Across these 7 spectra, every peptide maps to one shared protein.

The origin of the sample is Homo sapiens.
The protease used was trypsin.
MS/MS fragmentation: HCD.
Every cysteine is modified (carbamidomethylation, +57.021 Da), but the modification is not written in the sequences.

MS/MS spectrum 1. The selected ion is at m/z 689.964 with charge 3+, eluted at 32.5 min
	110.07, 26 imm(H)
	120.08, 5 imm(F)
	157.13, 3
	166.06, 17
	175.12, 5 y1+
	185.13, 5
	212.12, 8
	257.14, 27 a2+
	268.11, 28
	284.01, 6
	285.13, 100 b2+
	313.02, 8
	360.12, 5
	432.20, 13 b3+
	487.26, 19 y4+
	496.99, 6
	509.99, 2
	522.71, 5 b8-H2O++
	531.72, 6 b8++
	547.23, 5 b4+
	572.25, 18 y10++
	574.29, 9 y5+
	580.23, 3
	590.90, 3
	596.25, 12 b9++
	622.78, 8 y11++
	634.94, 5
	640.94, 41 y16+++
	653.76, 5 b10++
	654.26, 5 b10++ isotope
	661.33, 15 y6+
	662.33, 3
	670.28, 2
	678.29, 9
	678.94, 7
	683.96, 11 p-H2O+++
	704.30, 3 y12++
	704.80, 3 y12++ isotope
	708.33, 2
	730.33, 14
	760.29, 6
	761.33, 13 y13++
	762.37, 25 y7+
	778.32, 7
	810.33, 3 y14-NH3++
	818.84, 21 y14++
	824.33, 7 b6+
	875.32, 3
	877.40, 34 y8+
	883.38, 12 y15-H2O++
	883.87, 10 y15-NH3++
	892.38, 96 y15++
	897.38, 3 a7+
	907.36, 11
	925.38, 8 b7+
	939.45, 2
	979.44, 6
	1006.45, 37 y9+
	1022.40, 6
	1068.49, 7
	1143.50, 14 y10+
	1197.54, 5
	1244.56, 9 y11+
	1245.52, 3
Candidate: FHFDNYTHEDTSSPQSR (firm)

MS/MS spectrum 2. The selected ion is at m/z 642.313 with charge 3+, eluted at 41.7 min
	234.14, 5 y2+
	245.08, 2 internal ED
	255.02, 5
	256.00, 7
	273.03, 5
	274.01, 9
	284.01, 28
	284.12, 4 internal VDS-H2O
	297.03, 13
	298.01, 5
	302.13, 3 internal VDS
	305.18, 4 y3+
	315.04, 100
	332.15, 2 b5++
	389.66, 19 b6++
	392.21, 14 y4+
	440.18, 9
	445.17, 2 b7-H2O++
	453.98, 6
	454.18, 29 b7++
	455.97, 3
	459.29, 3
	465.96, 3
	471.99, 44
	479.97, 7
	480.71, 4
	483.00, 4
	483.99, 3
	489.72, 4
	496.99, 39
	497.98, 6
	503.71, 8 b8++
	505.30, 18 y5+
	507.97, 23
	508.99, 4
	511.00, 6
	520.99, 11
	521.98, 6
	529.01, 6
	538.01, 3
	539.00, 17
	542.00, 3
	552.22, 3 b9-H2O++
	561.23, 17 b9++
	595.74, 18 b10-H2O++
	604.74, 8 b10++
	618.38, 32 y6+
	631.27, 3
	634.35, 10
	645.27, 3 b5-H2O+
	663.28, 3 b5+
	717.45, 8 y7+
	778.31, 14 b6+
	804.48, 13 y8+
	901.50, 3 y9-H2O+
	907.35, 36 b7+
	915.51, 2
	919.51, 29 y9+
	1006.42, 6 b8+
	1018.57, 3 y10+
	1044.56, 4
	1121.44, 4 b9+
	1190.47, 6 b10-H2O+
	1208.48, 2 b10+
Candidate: [Gln->pyro-Glu]-QHREEDEVDSVLLSASK (firm)

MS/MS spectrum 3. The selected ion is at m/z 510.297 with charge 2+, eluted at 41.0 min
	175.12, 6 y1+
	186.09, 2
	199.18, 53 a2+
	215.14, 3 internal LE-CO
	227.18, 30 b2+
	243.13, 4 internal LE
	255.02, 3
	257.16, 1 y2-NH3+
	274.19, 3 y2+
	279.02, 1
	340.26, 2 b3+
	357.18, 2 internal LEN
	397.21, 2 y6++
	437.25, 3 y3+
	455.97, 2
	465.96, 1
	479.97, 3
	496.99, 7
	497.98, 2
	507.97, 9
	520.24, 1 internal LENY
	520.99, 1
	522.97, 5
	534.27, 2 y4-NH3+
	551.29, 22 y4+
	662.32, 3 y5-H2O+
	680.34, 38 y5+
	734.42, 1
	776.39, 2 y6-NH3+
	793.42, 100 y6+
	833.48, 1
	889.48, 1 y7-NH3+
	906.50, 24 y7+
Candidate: ILLENYVR (firm)

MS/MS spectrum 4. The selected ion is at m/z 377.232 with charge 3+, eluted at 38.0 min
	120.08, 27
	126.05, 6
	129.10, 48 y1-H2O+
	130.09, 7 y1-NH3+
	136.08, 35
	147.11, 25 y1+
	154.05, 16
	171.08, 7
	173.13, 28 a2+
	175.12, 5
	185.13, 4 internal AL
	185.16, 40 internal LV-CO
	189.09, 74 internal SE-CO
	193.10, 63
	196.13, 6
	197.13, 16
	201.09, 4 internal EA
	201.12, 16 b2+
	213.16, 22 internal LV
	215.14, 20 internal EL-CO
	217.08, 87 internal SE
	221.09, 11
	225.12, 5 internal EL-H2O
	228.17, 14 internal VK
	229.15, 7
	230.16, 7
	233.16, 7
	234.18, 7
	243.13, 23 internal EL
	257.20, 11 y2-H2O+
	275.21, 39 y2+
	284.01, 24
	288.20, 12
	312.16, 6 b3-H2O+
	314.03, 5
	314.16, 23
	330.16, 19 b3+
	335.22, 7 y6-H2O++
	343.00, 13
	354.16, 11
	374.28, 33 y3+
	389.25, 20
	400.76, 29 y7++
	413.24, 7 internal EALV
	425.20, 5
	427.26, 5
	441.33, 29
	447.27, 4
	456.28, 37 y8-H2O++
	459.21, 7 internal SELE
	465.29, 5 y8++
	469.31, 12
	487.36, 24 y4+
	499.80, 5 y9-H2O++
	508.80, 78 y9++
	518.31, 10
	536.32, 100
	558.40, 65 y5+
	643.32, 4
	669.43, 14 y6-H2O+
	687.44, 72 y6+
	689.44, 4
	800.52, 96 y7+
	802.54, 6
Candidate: ISELEALVKK (firm)

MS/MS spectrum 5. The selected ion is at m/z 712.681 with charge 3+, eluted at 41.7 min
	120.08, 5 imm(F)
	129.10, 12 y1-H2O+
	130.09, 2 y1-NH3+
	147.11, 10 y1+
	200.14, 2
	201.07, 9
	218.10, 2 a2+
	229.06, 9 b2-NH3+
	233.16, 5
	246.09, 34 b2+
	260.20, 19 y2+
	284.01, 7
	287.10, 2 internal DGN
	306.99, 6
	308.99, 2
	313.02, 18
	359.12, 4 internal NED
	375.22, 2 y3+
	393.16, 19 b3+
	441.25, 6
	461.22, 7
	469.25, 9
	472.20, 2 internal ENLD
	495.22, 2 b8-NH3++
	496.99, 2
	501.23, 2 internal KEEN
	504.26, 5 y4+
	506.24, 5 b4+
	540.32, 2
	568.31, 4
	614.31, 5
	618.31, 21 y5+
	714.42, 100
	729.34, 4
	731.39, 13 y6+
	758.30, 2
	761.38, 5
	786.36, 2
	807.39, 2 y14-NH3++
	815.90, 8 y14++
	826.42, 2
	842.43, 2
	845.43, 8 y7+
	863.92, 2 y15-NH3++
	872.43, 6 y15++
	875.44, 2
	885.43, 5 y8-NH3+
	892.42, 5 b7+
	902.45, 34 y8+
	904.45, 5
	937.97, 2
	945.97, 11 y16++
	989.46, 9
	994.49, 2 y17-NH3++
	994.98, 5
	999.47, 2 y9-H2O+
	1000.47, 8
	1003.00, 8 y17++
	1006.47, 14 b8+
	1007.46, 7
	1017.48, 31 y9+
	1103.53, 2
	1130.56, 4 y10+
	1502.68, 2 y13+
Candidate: MNFIKEENLDGNLNEDIK (firm)

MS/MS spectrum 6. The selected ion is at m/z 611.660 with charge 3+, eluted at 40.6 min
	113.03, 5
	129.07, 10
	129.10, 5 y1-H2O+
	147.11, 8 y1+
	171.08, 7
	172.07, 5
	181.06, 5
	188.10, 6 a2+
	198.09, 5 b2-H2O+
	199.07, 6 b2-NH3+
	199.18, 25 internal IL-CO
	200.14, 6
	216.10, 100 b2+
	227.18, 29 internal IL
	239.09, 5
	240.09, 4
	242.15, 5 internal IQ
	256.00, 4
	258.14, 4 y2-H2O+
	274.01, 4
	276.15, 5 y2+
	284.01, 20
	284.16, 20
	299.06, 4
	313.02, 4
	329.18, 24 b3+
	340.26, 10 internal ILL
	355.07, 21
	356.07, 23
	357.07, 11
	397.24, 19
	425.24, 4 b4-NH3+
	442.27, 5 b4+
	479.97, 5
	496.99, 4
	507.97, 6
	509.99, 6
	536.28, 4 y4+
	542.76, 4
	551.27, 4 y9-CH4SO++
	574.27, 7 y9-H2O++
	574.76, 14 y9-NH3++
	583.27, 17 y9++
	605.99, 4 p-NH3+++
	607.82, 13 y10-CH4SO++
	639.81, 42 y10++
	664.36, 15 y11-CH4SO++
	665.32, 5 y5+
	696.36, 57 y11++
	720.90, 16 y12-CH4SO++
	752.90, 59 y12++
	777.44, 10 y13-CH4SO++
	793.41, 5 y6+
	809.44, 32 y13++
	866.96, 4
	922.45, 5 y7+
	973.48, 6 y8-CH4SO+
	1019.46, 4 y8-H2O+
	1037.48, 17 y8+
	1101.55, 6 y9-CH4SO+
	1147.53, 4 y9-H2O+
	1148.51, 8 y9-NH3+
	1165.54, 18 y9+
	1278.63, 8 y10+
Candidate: TNILLIQDEKEM[Oxidation]LEK (firm)

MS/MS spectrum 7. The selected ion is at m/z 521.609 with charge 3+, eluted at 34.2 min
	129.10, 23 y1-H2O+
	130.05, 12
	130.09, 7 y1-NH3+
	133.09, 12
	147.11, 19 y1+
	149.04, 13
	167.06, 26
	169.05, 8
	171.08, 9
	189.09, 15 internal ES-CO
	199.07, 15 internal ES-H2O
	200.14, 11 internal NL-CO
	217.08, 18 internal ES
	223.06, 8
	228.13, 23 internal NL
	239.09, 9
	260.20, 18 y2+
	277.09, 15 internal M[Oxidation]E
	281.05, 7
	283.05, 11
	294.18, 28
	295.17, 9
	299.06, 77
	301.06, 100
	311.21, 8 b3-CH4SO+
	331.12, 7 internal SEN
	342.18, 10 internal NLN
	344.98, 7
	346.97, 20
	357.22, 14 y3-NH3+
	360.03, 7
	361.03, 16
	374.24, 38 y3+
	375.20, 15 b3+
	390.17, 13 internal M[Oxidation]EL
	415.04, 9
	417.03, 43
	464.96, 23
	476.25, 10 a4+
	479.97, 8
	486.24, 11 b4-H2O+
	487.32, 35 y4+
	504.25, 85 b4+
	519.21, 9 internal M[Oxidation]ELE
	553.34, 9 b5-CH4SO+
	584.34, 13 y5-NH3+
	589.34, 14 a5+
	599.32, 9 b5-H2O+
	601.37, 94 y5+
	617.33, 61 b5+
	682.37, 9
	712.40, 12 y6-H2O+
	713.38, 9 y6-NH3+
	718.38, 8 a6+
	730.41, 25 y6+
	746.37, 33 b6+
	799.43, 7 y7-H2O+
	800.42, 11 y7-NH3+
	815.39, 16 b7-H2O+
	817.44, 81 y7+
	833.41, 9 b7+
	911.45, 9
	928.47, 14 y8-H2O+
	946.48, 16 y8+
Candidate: KVM[Oxidation]ELESENLNLK (firm)

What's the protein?
Coiled-coil domain-containing protein 110 (CCDC110, Q8TBZ0).

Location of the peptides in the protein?
QHREEDEVDSVLLSASK (6-22), MNFIKEENLDGNLNEDIK (291-308), ISELEALVKK (312-321), KVMELESENLNLK (444-456), TNILLIQDEKEMLEK (576-590), ILLENYVR (744-751), FHFDNYTHEDTSSPQSR (797-813).

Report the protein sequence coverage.
A total of 98 of 833 residues (12%).